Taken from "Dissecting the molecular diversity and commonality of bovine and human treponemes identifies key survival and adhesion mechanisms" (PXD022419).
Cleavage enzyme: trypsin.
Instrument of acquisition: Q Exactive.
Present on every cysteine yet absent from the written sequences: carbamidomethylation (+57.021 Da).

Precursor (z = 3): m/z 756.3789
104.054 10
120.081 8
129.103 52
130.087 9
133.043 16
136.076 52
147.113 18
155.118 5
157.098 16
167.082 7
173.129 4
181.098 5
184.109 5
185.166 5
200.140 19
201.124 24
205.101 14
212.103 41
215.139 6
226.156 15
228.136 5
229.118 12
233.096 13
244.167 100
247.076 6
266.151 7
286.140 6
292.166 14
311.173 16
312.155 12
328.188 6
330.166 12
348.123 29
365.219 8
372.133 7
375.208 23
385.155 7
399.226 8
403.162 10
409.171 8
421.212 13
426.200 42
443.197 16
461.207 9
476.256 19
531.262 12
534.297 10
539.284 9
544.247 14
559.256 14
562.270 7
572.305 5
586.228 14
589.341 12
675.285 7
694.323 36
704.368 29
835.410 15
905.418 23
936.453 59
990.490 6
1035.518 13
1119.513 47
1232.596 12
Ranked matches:
1) YKELCPNVDLVTMDITMPK, secure
Mods: only the fixed ones
Elemental formula: C99H163N23O31S3
Calculated mass: 2266.1047 Da
Precursor mass error: +4.5 ppm
Annotated peaks: immonium M = 104.054 | y1-H2O = 129.103 | y1-NH3 = 130.087 | immonium C(cam) = 133.043 | immonium Y = 136.076 | y1 = 147.113 | int(VT-CO) = 173.129 | int(PN-CO) = 184.109 | int(VT) = 201.124 | int(TM-CO) = 205.101 | int(PN) = 212.103 | int(IT) = 215.139 | y2-H2O = 226.156 | int(DL) = 229.118 | int(TM) = 233.096 | y2 = 244.167 | int(MD) = 247.076 | b2 = 292.166 | int(PNV) = 311.173 | int(DIT-H2O) = 312.155 | int(VDL) = 328.188 | int(DIT) = 330.166 | int(TMD) = 348.123 | int(CPN) = 372.133 | y3 = 375.208 | b3 = 421.212 | int(PNVD) = 426.200 | int(TMDI) = 461.207 | y4 = 476.256 | int(KELC) = 531.262 | b4 = 534.297 | int(PNVDL) = 539.284 | y5-NH3 = 572.305 | y5 = 589.341 | b5 = 694.323 | y6 = 704.368 | y7 = 835.410 | b7 = 905.418 | y8 = 936.453 | y9 = 1035.518 | b9 = 1119.513 | b10 = 1232.596